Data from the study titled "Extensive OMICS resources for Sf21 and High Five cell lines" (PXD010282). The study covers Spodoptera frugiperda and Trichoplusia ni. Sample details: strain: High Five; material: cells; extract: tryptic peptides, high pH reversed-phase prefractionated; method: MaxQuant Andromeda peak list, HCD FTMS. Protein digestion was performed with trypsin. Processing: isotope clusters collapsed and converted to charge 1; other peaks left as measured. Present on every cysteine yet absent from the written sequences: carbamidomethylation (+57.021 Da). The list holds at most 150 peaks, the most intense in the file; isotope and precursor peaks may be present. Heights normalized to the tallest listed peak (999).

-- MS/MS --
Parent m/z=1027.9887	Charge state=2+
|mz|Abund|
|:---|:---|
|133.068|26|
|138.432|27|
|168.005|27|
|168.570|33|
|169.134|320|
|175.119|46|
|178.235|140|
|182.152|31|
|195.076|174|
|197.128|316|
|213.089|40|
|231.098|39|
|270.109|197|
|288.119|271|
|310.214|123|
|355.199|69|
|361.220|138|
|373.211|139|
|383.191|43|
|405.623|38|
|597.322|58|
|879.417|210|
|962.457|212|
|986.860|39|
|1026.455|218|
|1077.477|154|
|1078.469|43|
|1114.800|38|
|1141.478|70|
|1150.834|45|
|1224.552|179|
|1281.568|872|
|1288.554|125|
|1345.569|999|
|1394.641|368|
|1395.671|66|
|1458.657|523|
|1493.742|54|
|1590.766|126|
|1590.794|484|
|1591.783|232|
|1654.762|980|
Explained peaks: internal PV-CO = 169.13, y1 = 175.12, internal PV = 197.13, b2-H2O = 213.09, b2 = 231.10, b3-H2O = 270.11, b3 = 288.12, internal LPV = 310.21, y3 = 361.22, b4-H2O = 383.19, b6 = 597.32, y9 = 879.42, y10-CH4SO = 962.46, y11-CH4SO = 1077.48, y11 = 1141.48, y12-CH4SO = 1224.55, y13-CH4SO = 1281.57, y12 = 1288.55, y13 = 1345.57, y14 = 1458.66, y16-CH4SO = 1590.77, y16 = 1654.76
Call: ETGLPVIGFDM[+15.9949]GGTSTDVSR
Probability correct: 98%
Theoretical neutral mass: 2053.9626 Da; Cleavages seen: 10 of 19; Measured neutral mass: 2053.963 Da; Stretches of unproven order: E1-T2, P5-V6, D10-M11, G12-D17, V18-S19